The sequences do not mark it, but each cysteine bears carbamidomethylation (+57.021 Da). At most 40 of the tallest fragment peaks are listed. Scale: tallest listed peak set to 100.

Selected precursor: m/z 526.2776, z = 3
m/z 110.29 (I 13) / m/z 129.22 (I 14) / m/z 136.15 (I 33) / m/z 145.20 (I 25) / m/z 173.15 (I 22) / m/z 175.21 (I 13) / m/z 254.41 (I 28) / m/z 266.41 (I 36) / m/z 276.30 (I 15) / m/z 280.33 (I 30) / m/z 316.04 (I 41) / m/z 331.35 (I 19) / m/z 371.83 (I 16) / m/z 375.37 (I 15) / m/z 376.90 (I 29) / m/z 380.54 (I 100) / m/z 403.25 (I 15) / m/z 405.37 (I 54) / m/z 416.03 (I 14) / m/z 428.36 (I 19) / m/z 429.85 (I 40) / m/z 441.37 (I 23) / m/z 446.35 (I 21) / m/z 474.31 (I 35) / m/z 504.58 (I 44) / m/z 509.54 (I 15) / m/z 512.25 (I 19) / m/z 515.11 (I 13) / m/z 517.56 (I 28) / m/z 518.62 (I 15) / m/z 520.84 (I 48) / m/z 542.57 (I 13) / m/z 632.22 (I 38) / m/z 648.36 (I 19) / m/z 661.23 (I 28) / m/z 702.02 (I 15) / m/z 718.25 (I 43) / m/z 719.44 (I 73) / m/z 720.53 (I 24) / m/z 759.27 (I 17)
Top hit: HK[Carbamyl]HIAEVSQEVTR
P(correct): 75%
Competing matches: other 25%
Fragment ions: 175.21 y1, 276.30 y2, 375.37 y3, 504.58 y4, 632.22 y5, 719.44 y6, 474.31 y8^2, 446.35 b3, 280.33 b4^2, 380.54 b6^2, 429.85 b7^2, 702.02 b12^2, 428.36 b3-H2O, 316.04 b5^2 or b8^3, 110.29 immonium H

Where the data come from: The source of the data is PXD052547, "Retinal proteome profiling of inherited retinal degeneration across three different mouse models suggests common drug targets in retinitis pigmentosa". The origin of the sample is Mus musculus. The study profiles the retinal proteome of three inherited retinal degeneration mouse models (rd10, RhoP23H/WT and Rpe65 knockout) against age- and sex-matched wild-type mice to find shared disease pathways and drug targets in retinitis pigmentosa. Cohorts were raised at two institutions and measured in three facilities with data-dependent or data-independent acquisition. The runs here are P23H heterozygous retinas from one data-dependent acquisition cohort. Digestion enzyme: trypsin. Instrument and fragmentation method: Orbitrap Fusion Lumos, HCD. Fragments were measured at unit resolution, so match them within 0.5 m/z.